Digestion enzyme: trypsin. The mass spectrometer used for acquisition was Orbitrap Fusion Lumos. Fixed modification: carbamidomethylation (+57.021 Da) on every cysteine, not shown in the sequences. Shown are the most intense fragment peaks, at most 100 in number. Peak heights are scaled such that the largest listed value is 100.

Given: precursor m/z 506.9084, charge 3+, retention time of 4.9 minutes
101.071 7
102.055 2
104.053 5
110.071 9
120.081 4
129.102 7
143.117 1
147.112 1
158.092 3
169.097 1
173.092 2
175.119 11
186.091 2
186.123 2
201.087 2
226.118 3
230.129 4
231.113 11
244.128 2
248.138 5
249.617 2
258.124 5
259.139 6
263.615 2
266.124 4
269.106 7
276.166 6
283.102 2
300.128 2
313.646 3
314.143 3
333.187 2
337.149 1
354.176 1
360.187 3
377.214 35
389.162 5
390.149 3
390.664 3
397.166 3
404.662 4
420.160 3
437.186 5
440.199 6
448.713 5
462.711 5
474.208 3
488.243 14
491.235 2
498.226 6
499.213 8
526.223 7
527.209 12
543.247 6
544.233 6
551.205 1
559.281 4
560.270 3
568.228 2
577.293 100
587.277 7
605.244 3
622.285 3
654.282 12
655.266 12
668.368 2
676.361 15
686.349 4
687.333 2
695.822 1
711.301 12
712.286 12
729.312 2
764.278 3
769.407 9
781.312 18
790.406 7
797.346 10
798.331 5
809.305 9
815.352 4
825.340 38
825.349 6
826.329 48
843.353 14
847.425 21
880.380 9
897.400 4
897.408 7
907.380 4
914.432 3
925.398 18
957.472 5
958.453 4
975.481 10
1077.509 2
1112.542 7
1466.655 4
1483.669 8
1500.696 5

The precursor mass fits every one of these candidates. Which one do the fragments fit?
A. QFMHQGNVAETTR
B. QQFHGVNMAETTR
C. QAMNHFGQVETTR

It is A, QFMHQGNVAETTR.

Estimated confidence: 0.99
Interpreted peaks: y1 175.119, y2 276.166, y3 377.214, y5 577.293, y6 676.361, y7 790.406, y8 847.425, y9 975.481, y9^2 488.243, y10 1112.542, y12^2 695.822, b4 544.233, b6 729.312, b7 843.353, y1-NH3 158.092, y2-NH3 259.139, y3-NH3 360.187, y5-H2O 559.281, y5-NH3 560.270, y9-H2O 957.472, y9-NH3 958.453, b2-H2O 258.124, b3-H2O 389.162, b3-NH3 390.149, b4-H2O 526.223, b4-NH3 527.209, b4-H2O^2 263.615, b5-H2O 654.282, b5-NH3 655.266, b6-H2O 711.301, b6-NH3 712.286, b7-H2O 825.349, b7-NH3 826.329, b8-NH3 925.398, b8-H2O^2 462.711, b9-H2O^2 498.226, a1 101.071, a2 248.138, internal-AE-CO 173.092, internal-AE 201.087, internal-HQ 266.124, internal-MH 269.106, internal-QGN 300.128, internal-MHQ 397.166, internal-HQGN 437.186, Imm-E 102.055, Imm-M 104.053, Imm-H 110.071, Imm-F 120.081